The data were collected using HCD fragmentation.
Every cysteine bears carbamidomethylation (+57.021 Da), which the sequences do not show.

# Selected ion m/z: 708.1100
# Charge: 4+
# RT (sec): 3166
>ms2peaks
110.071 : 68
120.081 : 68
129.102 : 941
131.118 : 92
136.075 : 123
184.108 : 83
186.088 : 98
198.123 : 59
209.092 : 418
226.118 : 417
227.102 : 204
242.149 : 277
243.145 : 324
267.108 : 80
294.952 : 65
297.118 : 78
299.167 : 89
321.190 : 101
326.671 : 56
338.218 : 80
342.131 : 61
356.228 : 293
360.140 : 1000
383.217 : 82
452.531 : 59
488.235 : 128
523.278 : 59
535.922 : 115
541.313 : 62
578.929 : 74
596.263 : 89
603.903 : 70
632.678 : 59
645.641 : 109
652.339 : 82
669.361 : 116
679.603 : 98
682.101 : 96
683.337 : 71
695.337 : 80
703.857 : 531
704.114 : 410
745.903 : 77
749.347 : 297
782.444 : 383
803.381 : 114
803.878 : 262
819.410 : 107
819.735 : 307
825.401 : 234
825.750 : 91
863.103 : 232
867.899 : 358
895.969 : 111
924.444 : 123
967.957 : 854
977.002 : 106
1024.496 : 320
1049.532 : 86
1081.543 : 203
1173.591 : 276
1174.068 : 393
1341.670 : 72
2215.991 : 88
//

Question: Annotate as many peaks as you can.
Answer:
mz,ion
360.140,y3 +PED
488.235,y4 +K
749.347,y6 +NF
803.381,y13 2+
535.922,y13 3+
867.899,y14 2+ +E
578.929,y14 3+
924.444,y15 2+ +I
967.957,y16 2+ +S
645.641,y16 3+
1024.496,y17 2+ +L
683.337,y17 3+
1173.591,y20 2+ +GQL
825.401,y21 3+ +Q
863.103,y22 3+ +L
679.603,y23 4+ +K
243.145,b2 +NK
356.228,b3 +L
541.313,b5 +QG
669.361,b6 +Q
782.444,b7 +L
745.903,b13 2+
977.002,b17 2+
342.131,y3-H2O
226.118,b2-NH3
338.218,b3-H2O
652.339,b6-NH3
326.671,b6-NH3 2+
383.217,b7-NH3 2+
703.857,precursor-NH3 4+
186.088,internal QG
209.092,internal PE-H2O
227.102,internal PE
242.149,internal LQ
267.108,internal EH
110.071,H immonium
120.081,F immonium
136.075,Y immonium
704.114,precursor-NH3 4+ M+1

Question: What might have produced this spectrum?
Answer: NKLQGQLLSIEHEVEAYKNFKPED
Reliability: 0.90